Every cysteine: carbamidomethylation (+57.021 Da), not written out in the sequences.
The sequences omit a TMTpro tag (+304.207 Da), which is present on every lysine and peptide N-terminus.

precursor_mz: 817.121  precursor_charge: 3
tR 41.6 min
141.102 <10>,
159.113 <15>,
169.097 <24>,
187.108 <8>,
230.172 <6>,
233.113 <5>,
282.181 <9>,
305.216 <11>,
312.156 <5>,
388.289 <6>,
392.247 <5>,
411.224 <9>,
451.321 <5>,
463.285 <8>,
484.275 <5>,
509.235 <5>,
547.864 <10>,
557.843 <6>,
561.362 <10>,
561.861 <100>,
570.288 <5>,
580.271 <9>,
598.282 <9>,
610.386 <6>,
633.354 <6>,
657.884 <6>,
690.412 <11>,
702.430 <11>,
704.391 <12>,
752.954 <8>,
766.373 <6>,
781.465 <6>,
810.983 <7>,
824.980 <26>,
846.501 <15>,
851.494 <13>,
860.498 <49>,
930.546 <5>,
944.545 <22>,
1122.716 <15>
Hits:
  SAVQKPPSTGSAPAIESVD | 99%
Modified residues: only the fixed ones; Elemental formula: C94[13C]14H179N23[15N]4O36; Calculated monoisotopic mass: 2448.3357 Da; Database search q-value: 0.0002; Source protein: Gamma-taxilin (TXLNG, Q9NUQ3)
Marked peaks: 141.102 -> int(AP-28), 159.113 -> int(SV-28), 169.097 -> int(AP), 187.108 -> int(SV), 233.113 -> y2, 282.181 -> int(PAI), 305.216 -> whole tag, 392.247 -> b1, 411.224 -> int(PAIE), 463.285 -> b2, 561.861 -> b5(2+), 610.386 -> b6(2+), 690.412 -> b4, 702.430 -> b8(2+), 752.954 -> b9(2+), 781.465 -> b10(2+), 824.980 -> b11(2+), 851.494 -> b12-18(2+), 860.498 -> b12(2+), 944.545 -> b14(2+), 1122.716 -> b5

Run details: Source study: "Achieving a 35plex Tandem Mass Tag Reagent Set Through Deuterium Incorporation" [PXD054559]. Biological source: Homo sapiens. Recorded for this sample: material: cells. Digest: trypsin. Peptide fragmentation: HCD.